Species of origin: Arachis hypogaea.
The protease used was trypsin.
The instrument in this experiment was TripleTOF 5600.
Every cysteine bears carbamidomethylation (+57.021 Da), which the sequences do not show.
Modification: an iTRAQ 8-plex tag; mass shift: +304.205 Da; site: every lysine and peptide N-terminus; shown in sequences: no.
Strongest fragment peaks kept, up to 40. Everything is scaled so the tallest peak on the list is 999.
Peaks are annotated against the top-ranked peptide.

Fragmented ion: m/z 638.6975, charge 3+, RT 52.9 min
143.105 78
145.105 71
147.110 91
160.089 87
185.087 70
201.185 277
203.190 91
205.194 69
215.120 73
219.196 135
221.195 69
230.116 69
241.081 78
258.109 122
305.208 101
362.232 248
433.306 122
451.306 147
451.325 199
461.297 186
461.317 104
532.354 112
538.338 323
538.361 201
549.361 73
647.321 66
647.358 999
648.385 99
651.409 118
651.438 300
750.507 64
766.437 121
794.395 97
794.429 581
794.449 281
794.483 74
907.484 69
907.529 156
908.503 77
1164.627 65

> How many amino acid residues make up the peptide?
It contains 12 residues.

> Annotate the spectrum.
y1 +K (451.325), y2 +S (538.361), y3 +I (651.438), y4 +V (750.507), b1 +G (362.232), b2 +V (461.297), b4 +AD (647.358), b5 +F (794.429), b6 +L (907.529), b8 +QE (1164.627), a2 (433.306), internal QE-28 (230.116), internal QE (258.109)

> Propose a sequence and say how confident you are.
GVADFLQEVISK
Assignment confidence: very strong, 99%